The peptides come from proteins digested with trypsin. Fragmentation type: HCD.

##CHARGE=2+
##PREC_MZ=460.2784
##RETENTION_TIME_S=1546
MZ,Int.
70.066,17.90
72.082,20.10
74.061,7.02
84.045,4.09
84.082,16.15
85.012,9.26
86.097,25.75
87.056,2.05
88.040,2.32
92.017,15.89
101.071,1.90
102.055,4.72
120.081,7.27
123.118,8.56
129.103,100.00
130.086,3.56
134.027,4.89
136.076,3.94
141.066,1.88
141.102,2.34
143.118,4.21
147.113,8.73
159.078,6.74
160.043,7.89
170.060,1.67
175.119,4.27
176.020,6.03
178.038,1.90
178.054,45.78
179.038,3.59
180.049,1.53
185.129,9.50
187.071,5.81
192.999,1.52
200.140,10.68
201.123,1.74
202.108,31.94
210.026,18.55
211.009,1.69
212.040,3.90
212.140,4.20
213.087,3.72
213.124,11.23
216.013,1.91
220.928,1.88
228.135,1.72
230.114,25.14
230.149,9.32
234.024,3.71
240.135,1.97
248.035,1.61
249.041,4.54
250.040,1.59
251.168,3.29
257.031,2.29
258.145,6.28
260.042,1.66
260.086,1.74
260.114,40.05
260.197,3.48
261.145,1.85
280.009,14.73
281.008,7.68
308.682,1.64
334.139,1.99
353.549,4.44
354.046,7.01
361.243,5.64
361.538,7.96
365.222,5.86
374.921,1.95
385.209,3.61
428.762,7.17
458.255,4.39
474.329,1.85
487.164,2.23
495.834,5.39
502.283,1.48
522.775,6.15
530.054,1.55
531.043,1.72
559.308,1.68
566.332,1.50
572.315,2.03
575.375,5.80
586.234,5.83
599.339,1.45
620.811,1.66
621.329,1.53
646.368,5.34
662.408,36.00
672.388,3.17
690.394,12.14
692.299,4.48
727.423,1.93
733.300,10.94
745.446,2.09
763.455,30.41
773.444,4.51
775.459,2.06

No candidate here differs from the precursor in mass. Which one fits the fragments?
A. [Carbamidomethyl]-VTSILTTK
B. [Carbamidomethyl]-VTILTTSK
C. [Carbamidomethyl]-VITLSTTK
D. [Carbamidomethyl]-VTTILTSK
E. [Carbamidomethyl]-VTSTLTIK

Candidate E: [Carbamidomethyl]-VTSTLTIK. Number of matched b and y ions: 8 for A, 5 for B, 4 for C, 5 for D and 10 for E.

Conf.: 85%
Peak labels: 147.113 is y1+ | 260.197 is y2+ | 361.243 is y3+ | 474.329 is y4+ | 575.375 is y5+ | 662.408 is y6+ | 763.455 is y7+ | 258.145 is b2+ | 559.308 is b5+ | 773.444 is b7+ | 130.086 is y1-NH3+ | 745.446 is y7-H2O+ | 240.135 is b2-H2O+ | 129.103 is a1+ | 230.149 is a2+ | 72.082 is imm(V) | 74.061 is imm(T) | 84.082 is imm(K-NH3) | 86.097 is imm(L/I)